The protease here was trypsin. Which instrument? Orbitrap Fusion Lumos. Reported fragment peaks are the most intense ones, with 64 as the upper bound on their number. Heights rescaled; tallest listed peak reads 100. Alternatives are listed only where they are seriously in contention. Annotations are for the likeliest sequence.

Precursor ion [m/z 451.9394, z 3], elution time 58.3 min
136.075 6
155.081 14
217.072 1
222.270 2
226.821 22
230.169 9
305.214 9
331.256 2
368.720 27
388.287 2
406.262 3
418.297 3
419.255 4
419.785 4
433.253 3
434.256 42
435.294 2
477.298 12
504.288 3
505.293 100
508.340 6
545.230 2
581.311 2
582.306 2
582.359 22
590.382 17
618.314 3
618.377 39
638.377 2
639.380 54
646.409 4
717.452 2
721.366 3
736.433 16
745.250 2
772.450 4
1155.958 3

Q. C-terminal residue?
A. That is lysine (K).

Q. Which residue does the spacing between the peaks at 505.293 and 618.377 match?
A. The residue matching the gap of 113.084 is leucine or isoleucine (L/I), residue mass 113.084.

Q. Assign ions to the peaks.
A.
- y_2, 582.36
- y_3, 639.38
- y_4, 736.43
- y_4(2+), 368.72
- b_1, 434.26
- b_2, 505.29
- b_3, 618.38
- b_5, 772.45
- a_1, 406.26
- a_2, 477.30
- a_3, 590.38
- int PG, 155.08
- whole tag, 305.21

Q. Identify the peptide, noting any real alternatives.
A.
#1 [TMTpro]-EAIPGMK[TMTpro], 0.99

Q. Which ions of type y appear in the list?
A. y2, y3 and y4.

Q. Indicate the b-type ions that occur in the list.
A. b1, b2, b3 and b5.

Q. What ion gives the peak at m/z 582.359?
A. The identity of the m/z 582.359 peak is y_2: the last 2 residues (MK), charge 1+.

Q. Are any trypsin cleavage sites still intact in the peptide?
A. No, none.